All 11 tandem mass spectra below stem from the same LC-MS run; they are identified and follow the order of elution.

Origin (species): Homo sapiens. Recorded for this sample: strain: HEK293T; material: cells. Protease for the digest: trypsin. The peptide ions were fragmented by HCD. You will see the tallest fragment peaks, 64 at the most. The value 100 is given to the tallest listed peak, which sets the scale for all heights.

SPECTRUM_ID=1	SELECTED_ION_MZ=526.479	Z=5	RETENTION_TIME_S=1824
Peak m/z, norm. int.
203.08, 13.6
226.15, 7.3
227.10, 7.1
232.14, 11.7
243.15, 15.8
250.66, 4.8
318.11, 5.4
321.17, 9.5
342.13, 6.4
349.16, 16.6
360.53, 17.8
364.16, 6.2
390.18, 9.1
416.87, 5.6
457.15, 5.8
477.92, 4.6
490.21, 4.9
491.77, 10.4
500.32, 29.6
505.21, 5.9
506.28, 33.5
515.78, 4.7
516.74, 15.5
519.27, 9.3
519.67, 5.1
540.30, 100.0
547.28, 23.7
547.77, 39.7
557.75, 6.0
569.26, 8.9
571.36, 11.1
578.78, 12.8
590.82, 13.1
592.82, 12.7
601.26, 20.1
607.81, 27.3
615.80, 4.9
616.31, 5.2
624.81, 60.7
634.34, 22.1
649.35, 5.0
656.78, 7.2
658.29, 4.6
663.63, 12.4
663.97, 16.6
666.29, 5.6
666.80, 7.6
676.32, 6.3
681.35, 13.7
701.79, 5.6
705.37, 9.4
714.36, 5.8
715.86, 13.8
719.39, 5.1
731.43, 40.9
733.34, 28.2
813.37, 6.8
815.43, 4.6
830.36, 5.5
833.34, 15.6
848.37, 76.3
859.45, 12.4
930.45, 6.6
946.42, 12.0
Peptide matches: {"GGKM(ox)PGGPKPGGGPGLSTPGGHPKPPHR": "fairly confident"}
Interpreted peaks:
internal PK	226.15
b3	243.15
internal PGGH	349.16
y10^3	360.53
b4	390.18
b15^3	416.87
y9^2	491.77
y4	506.28
y10^2	540.30
b13^2	547.77
y11^2	590.82
b15^2	624.81
y12^2	634.34
b16^2	681.35
b17-H2O^2	715.86
y14^2	719.39
y6	731.43
Likely interfering peptide: LPEHPEGGEPEDDEAPAKGK (4+), giving y5 500.32, y6 571.36, y8 815.43, y9 930.45, b9 946.42

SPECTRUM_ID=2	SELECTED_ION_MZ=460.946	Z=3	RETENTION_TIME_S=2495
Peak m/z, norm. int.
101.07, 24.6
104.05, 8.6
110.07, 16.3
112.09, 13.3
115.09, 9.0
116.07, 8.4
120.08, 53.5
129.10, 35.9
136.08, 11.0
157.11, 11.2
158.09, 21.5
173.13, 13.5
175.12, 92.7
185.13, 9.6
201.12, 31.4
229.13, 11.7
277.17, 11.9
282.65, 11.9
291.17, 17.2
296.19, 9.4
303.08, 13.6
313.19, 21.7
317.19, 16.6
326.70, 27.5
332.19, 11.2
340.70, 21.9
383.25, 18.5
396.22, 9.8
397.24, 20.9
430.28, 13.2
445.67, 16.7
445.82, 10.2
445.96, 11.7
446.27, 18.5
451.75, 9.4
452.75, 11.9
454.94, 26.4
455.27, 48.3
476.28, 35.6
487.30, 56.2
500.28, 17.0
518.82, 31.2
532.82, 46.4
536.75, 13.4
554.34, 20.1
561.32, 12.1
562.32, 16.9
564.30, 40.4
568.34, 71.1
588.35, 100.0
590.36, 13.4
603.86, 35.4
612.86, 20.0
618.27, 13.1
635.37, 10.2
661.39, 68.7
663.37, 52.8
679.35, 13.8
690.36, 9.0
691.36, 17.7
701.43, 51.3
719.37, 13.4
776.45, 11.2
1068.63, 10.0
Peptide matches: {"RRPNGVITGLAAR": "confident"}
Interpreted peaks:
immonium R-NH3	112.09
b2^2	157.11
y1-NH3	158.09
y1	175.12
internal LA	185.13
y2-NH3	229.13
b5-NH3^2	282.65
b5^2	291.17
internal GLAA	313.19
y3	317.19
b6-NH3^2	332.19
b6^2	340.70
b7^2	397.24
y4	430.28
p-H2O^3	454.94
p-NH3^3	455.27
b9^2	476.28
y5	487.30
b10^2	532.82
b5-NH3	564.30
b11^2	568.34
y6	588.35
b12^2	603.86
y12^2	612.86
b6-NH3	663.37
y7	701.43
b7-NH3	776.45

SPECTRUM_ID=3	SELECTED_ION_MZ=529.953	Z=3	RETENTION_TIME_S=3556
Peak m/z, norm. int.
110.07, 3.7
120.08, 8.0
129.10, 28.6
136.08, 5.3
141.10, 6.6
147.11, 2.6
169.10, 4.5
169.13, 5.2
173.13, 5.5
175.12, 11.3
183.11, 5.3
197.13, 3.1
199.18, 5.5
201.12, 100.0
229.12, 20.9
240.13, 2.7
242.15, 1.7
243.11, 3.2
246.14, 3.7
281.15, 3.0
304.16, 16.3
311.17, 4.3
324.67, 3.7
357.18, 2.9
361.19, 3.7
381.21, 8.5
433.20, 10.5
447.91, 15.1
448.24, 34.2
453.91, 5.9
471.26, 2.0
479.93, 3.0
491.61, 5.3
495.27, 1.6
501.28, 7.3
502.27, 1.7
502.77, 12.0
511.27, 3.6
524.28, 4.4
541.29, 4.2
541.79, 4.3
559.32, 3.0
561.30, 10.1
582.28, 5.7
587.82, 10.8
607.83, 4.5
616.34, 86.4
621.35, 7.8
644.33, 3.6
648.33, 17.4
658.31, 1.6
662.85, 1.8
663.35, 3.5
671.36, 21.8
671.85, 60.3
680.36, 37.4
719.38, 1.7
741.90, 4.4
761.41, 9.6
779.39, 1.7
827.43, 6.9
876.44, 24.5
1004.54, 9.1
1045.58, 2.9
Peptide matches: {"DLQGGIKDLSKEER": "confident"}
Interpreted peaks:
y1	175.12
a2	201.12
b2	229.12
internal LQ	242.15
internal QGG	243.11
y4^2	281.15
y2	304.16
y5^2	324.67
b3	357.18
y6^2	381.21
y3	433.20
y12^3	453.91
y13^3	491.61
y8^2	502.77
p-NH3^3	524.28
y9^2	559.32
y4	561.30
y10^2	587.82
y11-NH3^2	607.83
y11^2	616.34
y5	648.33
y12-H2O^2	671.36
y12-NH3^2	671.85
y12^2	680.36
y6	761.41
b8	827.43
y7	876.44
y8	1004.54

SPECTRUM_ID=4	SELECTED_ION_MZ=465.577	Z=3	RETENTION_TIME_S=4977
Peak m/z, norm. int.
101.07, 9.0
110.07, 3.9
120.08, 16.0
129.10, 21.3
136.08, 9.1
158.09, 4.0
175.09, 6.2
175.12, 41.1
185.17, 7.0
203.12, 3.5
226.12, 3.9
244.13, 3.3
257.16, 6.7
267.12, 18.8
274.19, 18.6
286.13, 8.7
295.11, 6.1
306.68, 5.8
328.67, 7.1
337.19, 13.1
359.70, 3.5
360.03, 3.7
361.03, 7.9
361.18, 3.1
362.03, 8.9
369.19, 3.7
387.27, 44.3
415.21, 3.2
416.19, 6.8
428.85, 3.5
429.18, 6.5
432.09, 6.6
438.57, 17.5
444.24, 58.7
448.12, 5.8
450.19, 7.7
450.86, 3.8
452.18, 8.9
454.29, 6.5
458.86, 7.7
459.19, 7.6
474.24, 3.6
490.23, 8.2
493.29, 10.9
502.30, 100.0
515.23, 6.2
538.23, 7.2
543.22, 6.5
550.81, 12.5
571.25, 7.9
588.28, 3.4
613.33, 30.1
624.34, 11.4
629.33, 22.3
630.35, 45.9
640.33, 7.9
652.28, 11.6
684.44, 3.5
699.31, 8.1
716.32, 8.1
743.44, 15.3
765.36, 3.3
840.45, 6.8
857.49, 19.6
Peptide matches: {"M(ox)FDKNLQDLVR": "confident"}
Interpreted peaks:
immonium Q	101.07
immonium F	120.08
y1-NH3	158.09
y1	175.12
internal DK	244.13
y2-NH3	257.16
a2	267.12
y2	274.19
b2	295.11
y5-H2O^2	306.68
y3	387.27
p-CH4SO^3	444.24
b4-CH4SO	474.24
y8^2	493.29
y4	502.30
b4	538.23
y9^2	550.81
b5-CH4SO	588.28
y5-NH3	613.33
y10^2	624.34
y5	630.35
b5	652.28
y6	743.44
b6	765.36
y7-NH3	840.45
y7	857.49

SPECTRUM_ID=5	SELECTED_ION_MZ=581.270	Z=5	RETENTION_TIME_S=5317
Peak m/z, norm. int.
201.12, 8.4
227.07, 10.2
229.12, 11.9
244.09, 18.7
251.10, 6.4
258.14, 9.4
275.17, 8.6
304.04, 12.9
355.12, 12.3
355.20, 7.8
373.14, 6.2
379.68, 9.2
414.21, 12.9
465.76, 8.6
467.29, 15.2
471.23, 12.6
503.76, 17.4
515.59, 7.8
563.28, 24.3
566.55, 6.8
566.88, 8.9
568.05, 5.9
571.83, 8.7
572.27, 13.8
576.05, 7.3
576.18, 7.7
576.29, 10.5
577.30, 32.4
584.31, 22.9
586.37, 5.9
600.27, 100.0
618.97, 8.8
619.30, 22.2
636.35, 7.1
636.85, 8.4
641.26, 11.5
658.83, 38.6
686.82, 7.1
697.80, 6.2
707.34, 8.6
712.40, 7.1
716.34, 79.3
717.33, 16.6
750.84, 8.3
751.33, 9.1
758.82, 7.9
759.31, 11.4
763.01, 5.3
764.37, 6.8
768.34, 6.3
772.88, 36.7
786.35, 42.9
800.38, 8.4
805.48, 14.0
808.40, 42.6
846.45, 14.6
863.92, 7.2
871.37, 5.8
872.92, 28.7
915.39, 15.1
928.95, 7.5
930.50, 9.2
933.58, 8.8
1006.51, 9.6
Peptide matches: {"GRAEGEWEDQEALDYFSDKESGKQK": "confident"}
Interpreted peaks:
internal LD-CO	201.12
internal LD	229.12
internal DQ	244.09
y2-NH3	258.14
y2	275.17
internal EDQ-H2O	355.12
internal EDQ	373.14
b4	414.21
b5	471.23
y9^2	503.76
y13^3	515.59
a6	572.27
y10^2	577.30
b6	600.27
y11^2	658.83
y12-H2O^2	707.34
y12^2	716.34
y13-NH3^2	764.37
b7-H2O	768.34
y13^2	772.88
b7	786.35
y14^2	808.40
y15-H2O^2	863.92
y15^2	872.92
b8	915.39
y9	1006.51

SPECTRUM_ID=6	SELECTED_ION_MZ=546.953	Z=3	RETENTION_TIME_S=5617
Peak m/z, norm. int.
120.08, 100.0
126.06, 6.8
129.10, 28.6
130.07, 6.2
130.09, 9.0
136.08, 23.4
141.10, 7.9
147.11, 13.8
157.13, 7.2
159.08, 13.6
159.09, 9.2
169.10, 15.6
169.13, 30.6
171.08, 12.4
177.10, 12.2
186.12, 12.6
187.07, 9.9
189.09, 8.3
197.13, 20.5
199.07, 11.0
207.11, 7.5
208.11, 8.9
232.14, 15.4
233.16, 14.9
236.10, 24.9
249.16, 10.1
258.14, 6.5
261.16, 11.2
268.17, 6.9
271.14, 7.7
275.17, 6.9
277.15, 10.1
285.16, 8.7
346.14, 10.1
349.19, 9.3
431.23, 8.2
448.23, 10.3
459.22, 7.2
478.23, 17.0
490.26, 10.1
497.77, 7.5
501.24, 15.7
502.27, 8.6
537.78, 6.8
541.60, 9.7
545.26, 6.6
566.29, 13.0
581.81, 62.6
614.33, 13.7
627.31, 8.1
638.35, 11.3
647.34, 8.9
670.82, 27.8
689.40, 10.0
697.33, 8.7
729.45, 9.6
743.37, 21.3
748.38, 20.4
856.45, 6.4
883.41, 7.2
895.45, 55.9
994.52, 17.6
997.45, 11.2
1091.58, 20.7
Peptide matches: {"ESFLAPVFTKDEQK": "confident"}
Interpreted peaks:
immonium F	120.08
y1-H2O	129.10
y1-NH3	130.09
internal AP-CO	141.10
y1	147.11
internal AP	169.10
internal PV-CO	169.13
a2	189.09
internal PV	197.13
b2-H2O	199.07
internal FL-CO	233.16
y2-NH3	258.14
internal FL	261.16
internal APV	268.17
y2	275.17
b3-H2O	346.14
y7^2	448.23
b4-H2O	459.22
y8^2	497.77
y9-NH3^2	537.78
y10^2	581.81
b6-H2O	627.31
y11^2	638.35
y5	647.34
y6	748.38
y7	895.45
y8	994.52
y9	1091.58

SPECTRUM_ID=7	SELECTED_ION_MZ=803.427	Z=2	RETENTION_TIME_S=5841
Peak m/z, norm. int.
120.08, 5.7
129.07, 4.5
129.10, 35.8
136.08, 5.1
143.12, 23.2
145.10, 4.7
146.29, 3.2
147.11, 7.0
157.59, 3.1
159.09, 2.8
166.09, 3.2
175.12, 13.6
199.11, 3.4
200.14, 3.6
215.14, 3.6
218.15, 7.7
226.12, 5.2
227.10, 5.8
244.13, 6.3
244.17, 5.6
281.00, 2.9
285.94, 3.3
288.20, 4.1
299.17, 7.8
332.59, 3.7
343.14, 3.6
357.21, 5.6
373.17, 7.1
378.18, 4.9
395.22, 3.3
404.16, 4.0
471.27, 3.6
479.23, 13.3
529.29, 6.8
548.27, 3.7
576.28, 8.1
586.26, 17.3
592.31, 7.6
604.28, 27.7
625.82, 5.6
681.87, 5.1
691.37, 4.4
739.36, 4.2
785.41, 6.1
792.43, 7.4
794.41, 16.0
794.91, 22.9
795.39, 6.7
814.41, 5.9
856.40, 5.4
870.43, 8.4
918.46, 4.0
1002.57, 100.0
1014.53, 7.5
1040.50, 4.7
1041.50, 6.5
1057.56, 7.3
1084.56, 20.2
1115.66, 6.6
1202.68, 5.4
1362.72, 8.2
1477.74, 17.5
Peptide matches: {"KDC(cam)SLPLTVLTC(cam)AK": "confident"}
Interpreted peaks:
y1-H2O	129.10
y1	147.11
y2-H2O	200.14
internal LT	215.14
y2	218.15
b2-H2O	226.12
b2-NH3	227.10
b2	244.13
y3	378.18
b3	404.16
y4	479.23
a5	576.28
b5-H2O	586.26
y5	592.31
b5	604.28
y12^2	681.87
y6	691.37
y7	792.43
p-H2O^2	794.41
p-NH3^2	794.91
b7	814.41
y9	1002.57
b9	1014.53
y10	1115.66
y11	1202.68
y12	1362.72
y13	1477.74

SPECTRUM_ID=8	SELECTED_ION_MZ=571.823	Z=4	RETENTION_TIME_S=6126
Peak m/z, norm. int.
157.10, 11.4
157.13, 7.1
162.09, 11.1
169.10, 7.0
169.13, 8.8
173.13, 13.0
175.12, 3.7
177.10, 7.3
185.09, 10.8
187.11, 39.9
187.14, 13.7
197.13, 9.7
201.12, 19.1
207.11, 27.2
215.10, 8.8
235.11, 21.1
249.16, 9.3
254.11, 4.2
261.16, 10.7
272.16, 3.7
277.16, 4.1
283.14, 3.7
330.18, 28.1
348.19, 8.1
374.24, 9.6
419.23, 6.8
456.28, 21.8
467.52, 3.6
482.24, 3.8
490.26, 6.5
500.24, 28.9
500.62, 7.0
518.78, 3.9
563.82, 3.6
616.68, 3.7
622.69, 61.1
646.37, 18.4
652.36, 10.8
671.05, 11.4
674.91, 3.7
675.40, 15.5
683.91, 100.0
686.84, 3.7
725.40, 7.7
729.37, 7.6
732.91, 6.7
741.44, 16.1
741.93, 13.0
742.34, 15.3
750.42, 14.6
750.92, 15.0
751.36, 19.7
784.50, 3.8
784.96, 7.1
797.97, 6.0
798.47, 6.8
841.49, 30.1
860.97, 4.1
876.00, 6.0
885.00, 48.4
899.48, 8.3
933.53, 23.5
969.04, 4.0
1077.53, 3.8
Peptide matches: {"FSIAPSSLDPSNRKPLTVLNK": "confident"}
Interpreted peaks:
internal PS-CO	157.10
internal AP	169.10
internal SI-CO	173.13
internal PS	185.09
internal SI	201.12
a2	207.11
b2	235.11
y2	261.16
internal SIA	272.16
b3-H2O	330.18
b3	348.19
y3	374.24
b4	419.23
y12^3	456.28
internal PSSLD	500.24
y17^3	622.69
y18^3	646.37
y12-H2O^2	674.91
y12-NH3^2	675.40
y12^2	683.91
b13^2	686.84
y13-NH3^2	732.91
y13^2	741.44
y7	784.50
y14^2	797.97
y14^2 iso1	798.47
y15^2	841.49
y16-H2O^2	876.00
y16^2	885.00
y17^2	933.53
y18^2	969.04

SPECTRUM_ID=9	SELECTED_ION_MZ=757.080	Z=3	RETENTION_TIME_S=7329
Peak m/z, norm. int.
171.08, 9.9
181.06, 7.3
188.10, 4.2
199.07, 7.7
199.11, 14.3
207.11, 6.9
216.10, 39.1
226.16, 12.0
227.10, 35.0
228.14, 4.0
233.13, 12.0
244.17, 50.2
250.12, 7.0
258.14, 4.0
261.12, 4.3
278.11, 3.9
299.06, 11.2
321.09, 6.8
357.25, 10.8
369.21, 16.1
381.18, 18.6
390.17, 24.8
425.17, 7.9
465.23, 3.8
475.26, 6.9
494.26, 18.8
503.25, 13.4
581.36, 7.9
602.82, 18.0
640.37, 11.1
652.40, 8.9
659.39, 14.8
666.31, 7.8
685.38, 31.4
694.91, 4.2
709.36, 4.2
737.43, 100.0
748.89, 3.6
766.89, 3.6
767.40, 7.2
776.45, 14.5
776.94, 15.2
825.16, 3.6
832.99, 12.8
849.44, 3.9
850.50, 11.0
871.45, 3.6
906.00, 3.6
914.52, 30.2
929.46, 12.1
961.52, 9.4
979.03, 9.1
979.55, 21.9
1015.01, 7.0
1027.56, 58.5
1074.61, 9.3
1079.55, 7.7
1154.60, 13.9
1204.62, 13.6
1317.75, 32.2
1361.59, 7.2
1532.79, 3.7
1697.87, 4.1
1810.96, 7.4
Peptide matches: {"TNPEYIYAPLKEIPPADIPK": "confident"}
Interpreted peaks:
a2	188.10
b2-NH3	199.07
internal PE-CO	199.11
b2	216.10
y2-H2O	226.16
internal PE	227.10
y2	244.17
internal KE	258.14
y3	357.25
y7^2	369.21
internal PPAD	381.18
internal PEY	390.17
b4-NH3	425.17
internal PPADI	494.26
internal PEYI	503.25
internal PLKEI	581.36
y6	640.37
y12^2	659.39
internal PEYIY	666.31
y18^3	685.38
y13^2	694.91
y7	737.43
y14^2	776.45
y15^2	832.99
y8	850.50
y16-NH3^2	906.00
y16^2	914.52
y17^2	979.03
y9	979.55
y18^2	1027.56
b13	1532.79

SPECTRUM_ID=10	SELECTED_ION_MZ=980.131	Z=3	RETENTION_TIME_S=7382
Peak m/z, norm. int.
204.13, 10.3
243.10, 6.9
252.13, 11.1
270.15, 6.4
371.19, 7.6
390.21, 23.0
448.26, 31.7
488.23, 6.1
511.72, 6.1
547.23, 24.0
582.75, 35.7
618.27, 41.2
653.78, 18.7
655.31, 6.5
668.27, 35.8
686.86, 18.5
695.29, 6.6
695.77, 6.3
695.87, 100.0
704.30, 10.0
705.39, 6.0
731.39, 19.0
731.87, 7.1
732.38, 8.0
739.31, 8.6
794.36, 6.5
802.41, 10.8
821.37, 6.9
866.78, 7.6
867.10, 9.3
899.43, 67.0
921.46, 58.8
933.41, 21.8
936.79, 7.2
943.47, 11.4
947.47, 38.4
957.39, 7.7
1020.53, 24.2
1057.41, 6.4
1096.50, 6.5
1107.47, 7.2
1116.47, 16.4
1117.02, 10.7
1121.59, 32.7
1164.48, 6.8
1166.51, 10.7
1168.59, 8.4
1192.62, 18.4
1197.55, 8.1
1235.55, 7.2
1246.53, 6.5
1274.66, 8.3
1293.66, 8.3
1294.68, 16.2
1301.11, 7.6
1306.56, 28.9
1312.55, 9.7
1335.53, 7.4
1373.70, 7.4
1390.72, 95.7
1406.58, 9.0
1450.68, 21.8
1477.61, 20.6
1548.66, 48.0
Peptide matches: {"(carb)-M(ox)AEPPSPVHC(cam)VAAAAPTATVSEKEPFGK": "fairly confident"}
Interpreted peaks:
y2	204.13
internal APT-H2O	252.13
internal APT	270.15
internal PTAT	371.19
y4	448.26
y13-H2O^2	686.86
y13^2	695.87
y6	705.39
y14^2	731.39
y16^2	802.41
y8	921.46
y9	1020.53
y10	1121.59
y23-H2O^2	1168.59
y11	1192.62
b11-H2O	1246.53
y25^2	1274.66
y12	1293.66
y13-NH3	1373.70
y13	1390.72

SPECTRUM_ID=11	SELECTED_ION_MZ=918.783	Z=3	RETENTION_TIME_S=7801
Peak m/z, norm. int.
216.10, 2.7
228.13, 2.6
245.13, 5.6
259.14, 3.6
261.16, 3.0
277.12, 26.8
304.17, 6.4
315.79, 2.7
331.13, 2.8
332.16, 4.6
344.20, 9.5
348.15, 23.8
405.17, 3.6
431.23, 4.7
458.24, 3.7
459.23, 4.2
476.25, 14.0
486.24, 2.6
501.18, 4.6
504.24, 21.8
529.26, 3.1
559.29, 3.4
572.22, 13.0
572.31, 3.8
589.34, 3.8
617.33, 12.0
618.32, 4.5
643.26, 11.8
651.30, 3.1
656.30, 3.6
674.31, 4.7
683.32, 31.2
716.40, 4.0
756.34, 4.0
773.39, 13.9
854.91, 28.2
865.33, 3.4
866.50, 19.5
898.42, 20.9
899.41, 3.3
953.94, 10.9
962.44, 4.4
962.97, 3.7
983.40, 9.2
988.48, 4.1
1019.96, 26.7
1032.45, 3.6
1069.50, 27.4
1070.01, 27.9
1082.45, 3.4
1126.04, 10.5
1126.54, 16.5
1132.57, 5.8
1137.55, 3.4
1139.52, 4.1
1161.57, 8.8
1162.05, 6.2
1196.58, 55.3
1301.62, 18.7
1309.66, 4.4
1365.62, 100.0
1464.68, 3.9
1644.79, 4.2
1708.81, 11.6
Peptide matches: {"GVFEAIVDQSPFVPEETM(ox)EEQKTK": "fairly confident"}
Interpreted peaks:
internal QS	216.10
internal PF	245.13
internal FE	277.12
b3	304.17
internal PFV	344.20
internal FEA	348.15
internal SPFV	431.23
a5	476.25
b5-H2O	486.24
b5	504.24
a6	589.34
b6	617.33
y11-H2O^2	674.31
y11^2	683.32
b7	716.40
y14^2	854.91
y15^2	898.42
y16-NH3^2	953.94
y17^2	1019.96
y18^2	1069.50
y19^2	1126.04
b11-NH3	1126.54
y9	1139.52
y11-CH4SO	1301.62
y11	1365.62
y12	1464.68
y14	1708.81